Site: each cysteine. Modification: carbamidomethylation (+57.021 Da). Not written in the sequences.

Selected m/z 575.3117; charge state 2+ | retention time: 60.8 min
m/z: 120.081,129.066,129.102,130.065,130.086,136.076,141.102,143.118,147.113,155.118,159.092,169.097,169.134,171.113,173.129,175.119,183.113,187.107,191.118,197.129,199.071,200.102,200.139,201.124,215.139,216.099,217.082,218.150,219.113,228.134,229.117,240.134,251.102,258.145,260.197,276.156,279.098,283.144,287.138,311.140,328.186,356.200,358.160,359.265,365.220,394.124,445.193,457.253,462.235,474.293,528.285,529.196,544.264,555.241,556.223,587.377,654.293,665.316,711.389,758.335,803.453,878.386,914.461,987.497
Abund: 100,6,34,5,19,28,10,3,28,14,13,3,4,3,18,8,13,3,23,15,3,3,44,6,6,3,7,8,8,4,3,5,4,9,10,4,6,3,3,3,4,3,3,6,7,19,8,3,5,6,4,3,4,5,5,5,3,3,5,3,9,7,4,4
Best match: FAQSELDVLK (prob. 99%)
Modifications: none
Elemental formula: C52H84N12O17
Calculated mass: 1148.6077 Da
Cleavages seen: 7 of 9
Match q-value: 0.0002
Protein: Peptidyl-tRNA hydrolase (pth, Q73Q01)
Residues: 160-169
Organism: Treponema denticola
Precursor neutral mass: 1148.609 Da
Labelled peaks: 120.081 [imm. F], 129.102 [y1-18], 130.086 [y1-17], 147.113 [y1], 191.118 [a2], 219.113 [b2], 260.197 [y2], 328.186 [LDV internal], 358.160 [ELD internal], 359.265 [y3], 445.193 [SELD internal], 457.253 [y8-18^2], 474.293 [y4], 587.377 [y5], 803.453 [y7]

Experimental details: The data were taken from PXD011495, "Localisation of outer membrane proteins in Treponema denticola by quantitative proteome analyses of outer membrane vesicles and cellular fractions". The biological material was derived from Treponema denticola ATCC 35405. Protease: trypsin. Instrument for these spectra: Q Exactive.